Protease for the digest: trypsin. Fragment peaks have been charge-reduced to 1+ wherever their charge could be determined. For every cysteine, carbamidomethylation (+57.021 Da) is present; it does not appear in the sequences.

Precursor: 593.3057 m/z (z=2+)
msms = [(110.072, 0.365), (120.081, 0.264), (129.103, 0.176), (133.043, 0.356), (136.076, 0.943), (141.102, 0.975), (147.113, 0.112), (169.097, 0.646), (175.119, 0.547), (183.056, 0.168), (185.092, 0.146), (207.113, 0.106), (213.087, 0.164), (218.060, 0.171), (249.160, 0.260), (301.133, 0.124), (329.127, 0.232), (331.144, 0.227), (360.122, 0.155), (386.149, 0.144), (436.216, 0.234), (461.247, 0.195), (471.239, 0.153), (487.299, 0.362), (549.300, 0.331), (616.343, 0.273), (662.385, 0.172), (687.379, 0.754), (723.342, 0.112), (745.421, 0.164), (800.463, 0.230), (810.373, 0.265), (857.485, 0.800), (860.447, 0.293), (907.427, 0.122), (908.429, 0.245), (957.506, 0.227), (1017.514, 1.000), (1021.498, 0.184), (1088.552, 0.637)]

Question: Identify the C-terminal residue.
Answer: Residue: arginine (R).

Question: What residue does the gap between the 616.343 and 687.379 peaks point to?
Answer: Subtraction gives 71.036, which matches the residue mass of alanine (A) (71.037).

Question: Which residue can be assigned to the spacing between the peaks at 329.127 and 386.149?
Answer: gap=57.022; residue=glycine (G); residue mass=57.021

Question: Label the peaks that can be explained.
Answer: 175.12 y1, 487.30 y4, 616.34 y5, 687.38 y6, 800.46 y7, 857.49 y8, 1017.51 y9, 1088.55 y10, 169.10 b2, 329.13 b3, 386.15 b4, 141.10 a2, 301.13 a3, 218.06 CG internal, 331.14 CGL internal, 133.04 Imm-C(cam)

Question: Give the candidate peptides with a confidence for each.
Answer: PACGLAEALQR
Conf.: confident

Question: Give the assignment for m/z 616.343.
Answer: The peak at m/z 616.343 comes from y5, that is, the last 5 residues (EALQR), charge 1+.

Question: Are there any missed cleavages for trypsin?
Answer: None present.

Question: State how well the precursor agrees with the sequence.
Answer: Computed m/z 593.3059, giving -0.3 ppm error.

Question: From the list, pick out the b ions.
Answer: b2, b3 and b4.